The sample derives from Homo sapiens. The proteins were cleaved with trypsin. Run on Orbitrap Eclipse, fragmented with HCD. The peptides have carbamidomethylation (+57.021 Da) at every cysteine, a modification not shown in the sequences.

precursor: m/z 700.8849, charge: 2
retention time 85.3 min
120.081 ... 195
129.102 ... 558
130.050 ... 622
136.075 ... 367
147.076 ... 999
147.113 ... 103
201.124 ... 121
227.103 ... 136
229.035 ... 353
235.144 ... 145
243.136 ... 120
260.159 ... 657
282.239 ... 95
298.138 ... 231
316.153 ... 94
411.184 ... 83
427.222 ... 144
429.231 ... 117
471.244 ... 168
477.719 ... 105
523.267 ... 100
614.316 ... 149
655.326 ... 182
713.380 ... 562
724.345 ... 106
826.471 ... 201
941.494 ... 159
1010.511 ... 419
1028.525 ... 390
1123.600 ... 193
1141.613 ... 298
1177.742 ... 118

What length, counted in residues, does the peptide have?
A total of 13 residues.

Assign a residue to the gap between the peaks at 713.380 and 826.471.
A gap of 113.091 fits leucine or isoleucine (L/I), residue mass 113.084.

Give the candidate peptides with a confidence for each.
SAKPETVIDSLLQ - 0.99

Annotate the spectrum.
y1 (147.076), y2 (260.159), b6 (614.316), b7 (713.380), b8 (826.471), b9 (941.494), b9^2 (471.244), b10 (1028.525), b11 (1141.613), y1-17 (130.050), y2-17 (243.136), b10-18 (1010.511), b11-18 (1123.600), TV internal (201.124), PE internal (227.103), PETV internal (427.222), TVID internal (429.231), PETVID internal (655.326)

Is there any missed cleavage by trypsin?
Missed sites: 0.

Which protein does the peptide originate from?
Kinesin-like protein KIF3A (KIF3A, Q9Y496), residues 687 to 699.

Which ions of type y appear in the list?
y1 and y2.